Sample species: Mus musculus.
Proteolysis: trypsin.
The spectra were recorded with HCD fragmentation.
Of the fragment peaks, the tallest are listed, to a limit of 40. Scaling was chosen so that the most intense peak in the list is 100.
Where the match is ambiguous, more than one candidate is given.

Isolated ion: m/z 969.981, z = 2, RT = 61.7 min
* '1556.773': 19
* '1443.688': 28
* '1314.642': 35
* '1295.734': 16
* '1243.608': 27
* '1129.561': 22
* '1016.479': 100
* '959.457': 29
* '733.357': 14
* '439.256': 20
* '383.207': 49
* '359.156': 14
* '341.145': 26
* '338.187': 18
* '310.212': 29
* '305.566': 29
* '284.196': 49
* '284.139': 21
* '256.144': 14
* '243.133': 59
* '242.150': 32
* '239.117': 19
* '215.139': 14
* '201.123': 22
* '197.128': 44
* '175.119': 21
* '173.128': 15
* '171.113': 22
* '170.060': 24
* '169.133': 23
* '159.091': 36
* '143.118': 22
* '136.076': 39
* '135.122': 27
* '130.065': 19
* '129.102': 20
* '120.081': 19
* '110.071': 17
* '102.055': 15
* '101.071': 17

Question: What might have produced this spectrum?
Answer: WPVLEANIGPEGVWSER
Match confidence: 90%

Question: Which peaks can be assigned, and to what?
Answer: y1 +R at 175.12, y6 at 733.36, y8 +PE at 959.46, y9 +G at 1016.48, y10 +I at 1129.56, y11 +N at 1243.61, y12 +A at 1314.64, y13 +E at 1443.69, y14 +L at 1556.77, b2 +WP at 284.14, b3 +V at 383.21, a2 at 256.14, internal-PVL at 310.21, internal-GPEG at 341.15, internal-PVLE at 439.26, E immonium at 102.06, W immonium at 159.09

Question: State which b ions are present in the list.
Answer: b2 and b3.